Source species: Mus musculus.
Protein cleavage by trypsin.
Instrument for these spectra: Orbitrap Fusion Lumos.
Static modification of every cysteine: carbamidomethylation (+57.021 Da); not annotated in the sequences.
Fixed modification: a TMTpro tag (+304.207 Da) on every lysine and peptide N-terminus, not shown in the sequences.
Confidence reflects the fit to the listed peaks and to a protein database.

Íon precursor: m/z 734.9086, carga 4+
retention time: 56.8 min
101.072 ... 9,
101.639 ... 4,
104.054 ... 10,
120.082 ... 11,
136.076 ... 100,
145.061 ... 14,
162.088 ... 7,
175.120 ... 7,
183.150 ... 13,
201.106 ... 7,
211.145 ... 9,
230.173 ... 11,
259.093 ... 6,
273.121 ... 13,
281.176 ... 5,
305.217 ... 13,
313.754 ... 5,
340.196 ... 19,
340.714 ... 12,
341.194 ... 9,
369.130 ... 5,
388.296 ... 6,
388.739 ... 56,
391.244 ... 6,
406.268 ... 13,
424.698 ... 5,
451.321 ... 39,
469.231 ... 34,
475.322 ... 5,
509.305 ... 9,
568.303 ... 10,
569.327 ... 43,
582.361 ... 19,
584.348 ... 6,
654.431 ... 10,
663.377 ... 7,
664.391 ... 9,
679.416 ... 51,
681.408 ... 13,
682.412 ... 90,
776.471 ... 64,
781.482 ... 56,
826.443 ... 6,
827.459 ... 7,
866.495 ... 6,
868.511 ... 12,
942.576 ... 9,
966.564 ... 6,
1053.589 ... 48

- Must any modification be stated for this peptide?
  The answer is no.

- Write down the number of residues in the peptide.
  Residues: 20.

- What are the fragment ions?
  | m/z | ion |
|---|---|
| 451.32 | y1 +K |
| 582.36 | y2 +M |
| 679.42 | y3 +P |
| 776.47 | y4 +P |
| 388.74 | y4++ |
| 406.27 | b1 +T |
| 569.33 | b2 +Y |
| 682.41 | b3 +L |
| 781.48 | b4 +V |
| 868.51 | b5 +S |
| 1053.59 | b7 +GQ |
| 145.06 | int SG |
| 183.15 | int PL-CO |
| 211.15 | int PL |
| 259.09 | int EE |
| 273.12 | int SGQ |
| 469.23 | int PLEE |
| 568.30 | int PLEEV |
| 101.07 | imm(Q) |
| 104.05 | imm(M) |
| 136.08 | imm(Y) |
| 305.22 | cleaved tag |

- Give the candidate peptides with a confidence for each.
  {"TYLVSGQPLEEVITYYPPMK": 0.99}

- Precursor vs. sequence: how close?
  Calculated m/z 734.9048 implies an error of +5.1 ppm.

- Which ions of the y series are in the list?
  y1, y2, y3 and y4.

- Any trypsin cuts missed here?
  Missed cleavages: none.